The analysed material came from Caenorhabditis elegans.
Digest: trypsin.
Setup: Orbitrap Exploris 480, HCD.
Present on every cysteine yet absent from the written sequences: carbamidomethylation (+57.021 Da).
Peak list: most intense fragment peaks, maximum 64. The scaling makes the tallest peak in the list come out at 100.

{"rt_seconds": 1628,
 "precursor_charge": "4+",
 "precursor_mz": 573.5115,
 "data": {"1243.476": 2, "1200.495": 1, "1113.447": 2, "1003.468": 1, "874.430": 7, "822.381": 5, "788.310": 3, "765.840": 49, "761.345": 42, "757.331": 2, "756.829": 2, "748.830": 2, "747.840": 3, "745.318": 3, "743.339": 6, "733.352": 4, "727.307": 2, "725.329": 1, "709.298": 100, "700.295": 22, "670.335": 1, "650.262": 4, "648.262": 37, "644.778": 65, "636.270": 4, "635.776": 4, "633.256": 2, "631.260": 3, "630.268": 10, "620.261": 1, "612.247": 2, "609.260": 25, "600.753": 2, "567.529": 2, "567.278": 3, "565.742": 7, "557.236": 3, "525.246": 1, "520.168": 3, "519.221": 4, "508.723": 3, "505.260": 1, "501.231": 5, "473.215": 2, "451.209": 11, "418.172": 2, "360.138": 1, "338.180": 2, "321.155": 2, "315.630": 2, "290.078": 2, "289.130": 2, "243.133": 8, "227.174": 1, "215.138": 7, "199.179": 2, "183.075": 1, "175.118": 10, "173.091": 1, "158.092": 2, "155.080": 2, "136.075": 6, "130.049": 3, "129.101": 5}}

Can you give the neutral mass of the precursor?
2290.017 Da, from (m/z − 1.00728) × 4.

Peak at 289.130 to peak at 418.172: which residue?
Taking the difference yields 129.042, in agreement with glutamate (E), residue mass 129.043.

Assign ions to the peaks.
y1 +R	175.118
y2 +Y	338.180
y5 +DEY	745.318
y6^2+ +R	451.209
y7^2+ +D	508.723
y8^2+ +N	565.742
y9^2+ +S	609.260
y10^2+ +A	644.778
y11^2+ +E	709.298
y12^2+ +L	765.840
y13^2+ +I	822.381
b2 +KC	289.130
b3 +E	418.172
b4 +T	519.221
b5 +E	648.262
b6 +I	761.345
b7 +L	874.430
b8 +E	1003.468
y1-NH3	158.092
y2-NH3	321.155
y5-H2O	727.307
y8-NH3	1113.447
y8-NH3^2+	557.236
y9-NH3	1200.495
y10-H2O^2+	635.776
y10-NH3^2+	636.270
y11-H2O^2+	700.295
y12-H2O^2+	756.829
y12-NH3^2+	757.331
b5-H2O^2+	315.630
b6-H2O	743.339
a6	733.352
int. IL-CO	199.179
int. EI-CO	215.138
int. IL	227.174
int. EI	243.133
int. CE	290.078
int. ETE	360.138
int. CETE	520.168
immonium Y	136.075

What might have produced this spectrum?
KCETEILEASNDRDEYYR
Est. probability: 99%

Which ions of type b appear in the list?
b2, b3, b4, b5, b6, b7 and b8.